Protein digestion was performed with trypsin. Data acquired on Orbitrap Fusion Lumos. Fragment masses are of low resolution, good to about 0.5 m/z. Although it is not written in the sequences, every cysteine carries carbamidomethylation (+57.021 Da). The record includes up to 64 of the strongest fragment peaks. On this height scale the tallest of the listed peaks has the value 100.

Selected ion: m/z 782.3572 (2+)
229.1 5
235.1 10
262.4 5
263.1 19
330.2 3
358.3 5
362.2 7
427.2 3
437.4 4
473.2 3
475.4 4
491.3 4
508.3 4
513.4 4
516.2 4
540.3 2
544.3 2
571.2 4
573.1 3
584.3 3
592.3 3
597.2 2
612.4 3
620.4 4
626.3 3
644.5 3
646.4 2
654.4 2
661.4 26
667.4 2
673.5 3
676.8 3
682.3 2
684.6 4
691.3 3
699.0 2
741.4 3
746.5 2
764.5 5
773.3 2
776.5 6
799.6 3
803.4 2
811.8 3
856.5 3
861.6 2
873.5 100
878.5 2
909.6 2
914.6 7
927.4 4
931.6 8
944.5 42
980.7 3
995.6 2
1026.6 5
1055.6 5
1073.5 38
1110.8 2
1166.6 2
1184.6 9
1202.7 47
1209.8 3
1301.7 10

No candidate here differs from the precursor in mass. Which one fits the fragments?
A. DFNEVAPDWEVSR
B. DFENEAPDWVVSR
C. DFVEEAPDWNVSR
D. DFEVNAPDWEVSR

(C)
The matched b and y ions number 5 for A, 5 for B, 16 for C and 7 for D.

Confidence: 99%
Ion assignments: 262.4 (y2 +SR), 475.4 (y4 +NV), 661.4 (y5 +W), 776.5 (y6 +D), 873.5 (y7 +P), 437.4 (y7^2+), 944.5 (y8 +A), 1073.5 (y9 +E), 1202.7 (y10 +E), 1301.7 (y11 +V), 263.1 (b2 +DF), 362.2 (b3 +V), 491.3 (b4 +E), 620.4 (b5 +E), 691.3 (b6 +A), 856.5 (y7-NH3), 927.4 (y8-NH3), 1055.6 (y9-H2O), 1184.6 (y10-H2O), 473.2 (b4-H2O), 235.1 (a2), 592.3 (a5)